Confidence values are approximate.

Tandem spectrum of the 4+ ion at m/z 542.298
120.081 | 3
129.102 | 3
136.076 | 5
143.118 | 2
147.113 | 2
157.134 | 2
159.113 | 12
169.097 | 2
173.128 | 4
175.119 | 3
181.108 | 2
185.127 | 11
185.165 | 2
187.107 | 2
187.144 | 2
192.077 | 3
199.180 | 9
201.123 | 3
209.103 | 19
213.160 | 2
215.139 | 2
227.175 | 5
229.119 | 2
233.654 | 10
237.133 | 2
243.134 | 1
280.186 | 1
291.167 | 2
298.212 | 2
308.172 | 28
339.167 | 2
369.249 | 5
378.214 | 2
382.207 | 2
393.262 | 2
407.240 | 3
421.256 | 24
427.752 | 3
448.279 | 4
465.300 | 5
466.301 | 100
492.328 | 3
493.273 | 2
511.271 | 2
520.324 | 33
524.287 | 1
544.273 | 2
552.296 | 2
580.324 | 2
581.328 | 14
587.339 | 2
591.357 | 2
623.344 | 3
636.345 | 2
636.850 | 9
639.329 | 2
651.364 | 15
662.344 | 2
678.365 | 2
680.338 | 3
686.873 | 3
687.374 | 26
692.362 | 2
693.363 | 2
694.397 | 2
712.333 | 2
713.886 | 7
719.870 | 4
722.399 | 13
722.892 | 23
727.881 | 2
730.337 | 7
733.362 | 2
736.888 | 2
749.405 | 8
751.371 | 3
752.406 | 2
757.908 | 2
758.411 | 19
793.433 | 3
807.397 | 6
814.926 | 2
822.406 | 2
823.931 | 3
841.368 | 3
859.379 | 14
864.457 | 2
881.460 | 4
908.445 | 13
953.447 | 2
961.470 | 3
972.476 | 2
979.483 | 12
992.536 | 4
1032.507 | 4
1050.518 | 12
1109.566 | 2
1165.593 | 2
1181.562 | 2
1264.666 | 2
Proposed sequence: AHVIVMAATNR(+10.01)PNSIDPALR(+10.01)
Match confidence: 99%
Close rivals: none close
Mods: a heavy SILAC label on R11 and a heavy SILAC label on R20
Monoisotopic mass: 2165.1642 Da
Intensity explained: 67%
Backbone bonds with an ion: 16 of 19
Organism: Homo sapiens
Measured neutral mass: 2165.163 Da
Order not shown by the fragments: A1-H2, N10-R11, N13-S14
Assigned peaks: y(4) 466.301 | b(5) 520.324 | b(3) 308.172 | y(12)²⁺ 687.374 | b(4) 421.256 | y(13)²⁺ 722.892 | b(2) 209.103 | y(14)²⁺ 758.411 | b(6) 651.364 | y(5) 581.328 | b(7) 722.399 | y(1) 185.127 | y(4)²⁺ 233.654 | y(11)²⁺ 636.850 | y(14)-H2O²⁺ 749.405 | y(13)-H2O²⁺ 713.886 | y(3) 369.249 | y(9) 992.536 | int SI-CO 173.128 | a(5) 492.328 | int SI 201.123 | b(8) 793.433 | y(15)²⁺ 823.931 | a(4) 393.262 | int VI 213.160 | int VI-CO 185.165 | a(7) 694.397 | y(15)-H2O²⁺ 814.926 | int PA 169.097 | y(16)-H2O²⁺ 864.457 | int NR(+10.01)P 378.214 | b(14)-H2O²⁺ 727.881 | y(12)-H2O²⁺ 678.365 | y(5)²⁺ 291.167 | int HV 237.133 | b(14)²⁺ 736.888 | b(12)²⁺ 636.345 | int TNR(+10.01) 382.207 | y(2) 298.212 | a(2) 181.108 | int ID 229.119

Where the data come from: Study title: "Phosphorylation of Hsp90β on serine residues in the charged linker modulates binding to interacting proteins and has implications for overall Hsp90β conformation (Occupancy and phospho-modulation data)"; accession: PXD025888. The sample derives from Homo sapiens. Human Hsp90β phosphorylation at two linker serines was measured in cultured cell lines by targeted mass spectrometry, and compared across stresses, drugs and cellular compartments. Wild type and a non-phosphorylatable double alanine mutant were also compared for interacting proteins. Analysis was carried out on Orbitrap Fusion.